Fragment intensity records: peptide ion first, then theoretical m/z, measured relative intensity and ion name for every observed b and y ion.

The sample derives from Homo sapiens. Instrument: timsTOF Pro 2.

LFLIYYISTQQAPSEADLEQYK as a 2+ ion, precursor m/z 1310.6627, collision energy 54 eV
261.1598 [878] b2
374.2438 [897] b3
438.2347 [822] y3
487.3279 [542] b4
567.2773 [813] y4
650.3912 [766] b5
680.3614 [981] y5
795.3883 [589] y6
813.4545 [551] b6
866.4254 [486] y7
926.5386 [439] b7
995.4680 [187] y8
1013.5706 [1000] b8
1082.5000 [542] y9
1114.6183 [234] b9
1179.5529 [916] y10
1250.5900 [327] y11
1370.7355 [178] b11
1441.7726 [944] b12
1506.7070 [626] y13

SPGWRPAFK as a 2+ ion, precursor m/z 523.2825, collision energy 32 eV
242.1135 [354] b3
294.1812 [184] y2
428.1928 [279] b4
462.2711 [181] y4
584.2939 [609] b5
618.3722 [862] y5
681.3467 [184] b6
752.3839 [396] b7
804.4515 [310] y6
861.4730 [1000] y7
899.4523 [333] b8
958.5258 [230] y8

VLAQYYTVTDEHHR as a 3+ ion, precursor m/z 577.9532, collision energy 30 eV
312.1779 [266] y2
449.2368 [538] y3
497.7387 [513] y8 2+
578.2794 [487] y4
579.2703 [715] y9 2+
660.8020 [437] y10 2+
693.3063 [443] y5
724.8313 [538] y11 2+
760.3499 [734] y12 2+
779.3702 [1000] b13 2+
794.3540 [538] y6
816.8919 [563] y13 2+
893.4224 [557] y7
994.4701 [576] y8
1157.5334 [519] y9
1320.5968 [279] y10

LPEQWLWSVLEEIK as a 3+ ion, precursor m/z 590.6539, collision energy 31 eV
389.2395 [1000] y3
518.2820 [682] y4
631.3661 [602] y5
654.3246 [558] b5
730.4345 [478] y6
767.4086 [708] b6
817.4666 [434] y7
1003.5459 [496] y8

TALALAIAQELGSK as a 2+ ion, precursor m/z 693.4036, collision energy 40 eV
234.1448 [135] y2
286.1761 [927] b3
291.1663 [241] y3
357.2133 [552] b4
404.2504 [312] y4
470.2973 [65] b5
533.2930 [155] y5
541.3344 [151] b6
654.4185 [96] b7
661.3515 [278] y6
725.4556 [68] b8
732.3887 [1000] y7
845.4727 [614] y8
853.5142 [71] b9
916.5098 [595] y9
982.5568 [89] b10
1029.5939 [648] y10
1100.6310 [217] y11
1213.7151 [121] y12
1284.7522 [82] y13

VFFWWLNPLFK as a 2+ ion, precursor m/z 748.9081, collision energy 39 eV
247.1441 [333] b2
294.1812 [160] y2
394.2125 [1000] b3
407.2653 [352] y3
504.3181 [385] y4
580.2918 [347] b4
618.3610 [948] y5
731.4450 [479] y6
766.3712 [582] b5
879.4552 [437] b6
917.5244 [324] y7
1103.6036 [282] y8
1250.6721 [357] y9
1350.7034 [47] b10

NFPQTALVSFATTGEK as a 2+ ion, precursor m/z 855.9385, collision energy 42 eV
262.1186 [1000] b2
359.1714 [605] b3
487.2299 [428] b4
535.2722 [292] y5
606.3093 [721] y6
659.3148 [238] b6
753.3777 [367] y7
840.4098 [381] y8
871.4672 [585] b8
939.4782 [354] y9
1052.5623 [299] y10
1123.5994 [292] y11
1224.6471 [333] y12

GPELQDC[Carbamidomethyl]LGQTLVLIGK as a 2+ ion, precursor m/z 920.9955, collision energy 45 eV
204.1343 [875] y2
284.1241 [775] b3
430.3024 [1000] y4
525.2667 [467] b5
529.3708 [433] y5
640.2937 [658] b6
913.4084 [383] b8
928.5826 [742] y9
970.4299 [92] b9
1041.6666 [258] y10
1201.6973 [558] y11
1316.7242 [167] y12
1411.6886 [367] b13
1444.7828 [158] y13